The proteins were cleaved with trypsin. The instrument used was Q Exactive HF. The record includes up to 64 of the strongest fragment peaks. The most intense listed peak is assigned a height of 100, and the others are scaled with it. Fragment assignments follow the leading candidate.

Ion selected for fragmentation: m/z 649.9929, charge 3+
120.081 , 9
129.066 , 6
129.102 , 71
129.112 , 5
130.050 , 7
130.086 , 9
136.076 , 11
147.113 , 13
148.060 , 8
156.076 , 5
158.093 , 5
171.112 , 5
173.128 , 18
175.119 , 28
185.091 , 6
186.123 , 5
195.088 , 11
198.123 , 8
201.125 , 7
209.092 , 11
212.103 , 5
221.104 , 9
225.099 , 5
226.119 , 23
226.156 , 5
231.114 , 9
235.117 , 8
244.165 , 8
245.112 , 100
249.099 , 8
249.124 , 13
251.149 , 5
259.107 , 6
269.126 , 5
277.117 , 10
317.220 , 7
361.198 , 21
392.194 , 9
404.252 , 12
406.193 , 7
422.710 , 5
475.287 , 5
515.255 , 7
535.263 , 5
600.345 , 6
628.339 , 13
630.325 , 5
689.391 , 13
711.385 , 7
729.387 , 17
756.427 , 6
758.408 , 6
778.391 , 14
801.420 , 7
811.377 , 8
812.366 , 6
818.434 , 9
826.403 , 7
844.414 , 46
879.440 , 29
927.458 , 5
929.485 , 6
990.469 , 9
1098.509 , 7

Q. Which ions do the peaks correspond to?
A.
  147.11 y(1)
  317.22 y(3)
  404.25 y(4)
  475.29 y(5)
  778.39 y(8)
  879.44 y(9)
  515.26 b(4)
  628.34 b(5)
  729.39 b(6)
  844.41 b(7)
  422.71 b(7)^2
  535.26 b(9)^2
  129.10 y(1)-H2O
  130.09 y(1)-NH3
  990.47 y(10)-NH3
  226.12 b(2)-H2O
  249.12 b(4)-H2O^2
  711.39 b(6)-H2O
  826.40 b(7)-H2O
  600.35 a(5)
  129.11 immonium R

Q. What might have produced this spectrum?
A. DKRDITDPQTESSASGLK
Match confidence: firm

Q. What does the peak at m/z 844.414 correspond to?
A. It is b(7) at m/z 844.414: the first 7 residues (DKRDITD), charge 1+.

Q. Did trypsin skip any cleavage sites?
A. Total missed: 2 (after K2 and R3).

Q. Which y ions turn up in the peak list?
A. y1, y3, y4, y5, y8 and y9.

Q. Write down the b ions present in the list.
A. b4, b5, b6, b7 and b9.